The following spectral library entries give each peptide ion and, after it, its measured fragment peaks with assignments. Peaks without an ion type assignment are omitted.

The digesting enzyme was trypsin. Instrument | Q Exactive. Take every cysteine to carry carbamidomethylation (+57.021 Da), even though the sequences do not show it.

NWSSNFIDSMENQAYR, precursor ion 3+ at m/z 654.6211
102.054 | 9 imm(E)
104.053 | 26 imm(M)
120.081 | 100 imm(F)
136.076 | 29 imm(Y)
159.091 | 28 imm(W)
175.120 | 34 y1+
201.124 | 8 internal-ID-CO
229.119 | 5 internal-ID
243.108 | 5 internal-NQ
262.120 | 5 internal-NF
273.135 | 22 a2+
284.103 | 5 b2-NH3+
301.130 | 17 b2+
338.182 | 7 y2+
409.219 | 10 y3+
537.273 | 8 y4+
651.317 | 41 y5+
736.304 | 12 b6+
763.341 | 10 y6-NH3+
780.355 | 50 y6+
998.429 | 22 y8+
1113.450 | 53 y9+
Est. probability: 0.99

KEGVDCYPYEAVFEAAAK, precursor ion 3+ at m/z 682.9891
147.113 | 16 y1+
200.140 | 9 y2-H2O+
201.124 | 10 y2-NH3+
218.151 | 11 y2+
289.188 | 10 y3+
348.156 | 15 internal-FEA
360.225 | 19 y4+
390.167 | 21 internal-PYE
447.226 | 10 internal-EAVF
461.205 | 12 internal-PYEA
489.269 | 18 y5+
529.263 | 10 b5+
636.337 | 69 y6+
689.293 | 43 b6+
735.403 | 34 y7+
806.442 | 45 y8+
824.361 | 24 a7+
852.357 | 100 b7+
935.488 | 47 y9+
1098.544 | 21 y10+
1112.478 | 11 b9+
1195.605 | 24 y11+
Est. probability: 0.99

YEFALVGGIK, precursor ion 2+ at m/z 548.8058
120.080 | 19 imm(F)
129.102 | 9 y1-H2O+
130.086 | 4 y1-NH3+
136.075 | 100 imm(Y)
147.112 | 8 y1+
185.165 | 1 internal-LV-CO
191.118 | 2 internal-FA-CO
213.159 | 1 internal-LV
214.118 | 2 internal-VGG
219.113 | 5 internal-FA
260.196 | 1 y2+
265.117 | 23 a2+
293.113 | 12 b2+
299.207 | 3 y3-H2O+
317.218 | 3 y3+
327.202 | 2 internal-LVGG
332.196 | 4 internal-FAL
348.154 | 1 internal-EFA
374.238 | 15 y4+
473.307 | 8 y5+
586.391 | 5 y6+
657.432 | 9 y7+
804.499 | 13 y8+
933.535 | 2 y9+
Est. probability: 0.99